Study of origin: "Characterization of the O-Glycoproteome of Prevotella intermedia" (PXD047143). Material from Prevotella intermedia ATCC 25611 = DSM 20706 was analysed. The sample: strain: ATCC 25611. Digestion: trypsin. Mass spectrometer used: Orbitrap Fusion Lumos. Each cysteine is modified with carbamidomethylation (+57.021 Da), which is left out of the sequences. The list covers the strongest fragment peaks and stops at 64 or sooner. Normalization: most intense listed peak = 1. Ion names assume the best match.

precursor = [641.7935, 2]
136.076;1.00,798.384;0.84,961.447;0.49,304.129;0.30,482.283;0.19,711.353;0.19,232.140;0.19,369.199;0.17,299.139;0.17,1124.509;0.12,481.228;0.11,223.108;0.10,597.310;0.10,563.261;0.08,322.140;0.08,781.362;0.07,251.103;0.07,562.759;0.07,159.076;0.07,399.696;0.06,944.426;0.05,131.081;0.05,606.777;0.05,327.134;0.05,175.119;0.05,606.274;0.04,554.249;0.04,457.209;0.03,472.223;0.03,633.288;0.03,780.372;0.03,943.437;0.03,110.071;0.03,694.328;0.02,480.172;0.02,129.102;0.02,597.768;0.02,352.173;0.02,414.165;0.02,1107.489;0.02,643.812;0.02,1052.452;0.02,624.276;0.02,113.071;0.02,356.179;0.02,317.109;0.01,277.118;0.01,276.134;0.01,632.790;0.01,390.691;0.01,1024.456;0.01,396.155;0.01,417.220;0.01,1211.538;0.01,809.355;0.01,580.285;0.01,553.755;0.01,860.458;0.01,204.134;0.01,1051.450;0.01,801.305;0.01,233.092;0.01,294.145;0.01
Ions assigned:
* 110.071 = H immonium
* 131.081 = a2
* 136.076 = Y immonium
* 159.076 = b2
* 175.119 = y1
* 223.108 = internal SY-28
* 232.140 = y2
* 233.092 = internal SY-18
* 251.103 = internal SY
* 294.145 = a3
* 299.139 = internal YY-28
* 304.129 = b3-18
* 317.109 = internal SND
* 322.140 = b3
* 327.134 = internal YY
* 352.173 = y3-17
* 356.179 = y6(2+)
* 369.199 = y3
* 390.691 = y7-18(2+)
* 396.155 = internal SYY-18
* 399.696 = y7(2+)
* 414.165 = internal SYY
* 472.223 = y8-18(2+)
* 480.172 = internal YSND
* 481.228 = y8(2+)
* 482.283 = y4
* 553.755 = y9-18(2+)
* 554.249 = y9-17(2+)
* 562.759 = y9(2+)
* 563.261 = y9(2+) iso1
* 580.285 = y5-17
* 597.310 = y5
* 606.274 = y10(2+)
* 606.777 = y10(2+) iso1
* 632.790 = precursor-18(2+)
* 694.328 = y6-17
* 711.353 = y6
* 780.372 = y7-18
* 781.362 = y7-17
* 798.384 = y7
* 801.305 = b7
* 943.437 = y8-18
* 944.426 = y8-17
* 961.447 = y8
* 1051.450 = b9
* 1107.489 = y9-17
* 1124.509 = y9
* 1211.538 = y10
Possible sequences:
- ASYYSNDLHGR, 0.99
PTMs: none | Elemental formula: C55H79N17O19 | Matched intensity: 95% | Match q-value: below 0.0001 | From protein: Probable endolytic peptidoglycan transglycosylase RlpA (rlpA, A0A2M8TI23) | Species: Prevotella intermedia | Residues whose order the peaks leave open: none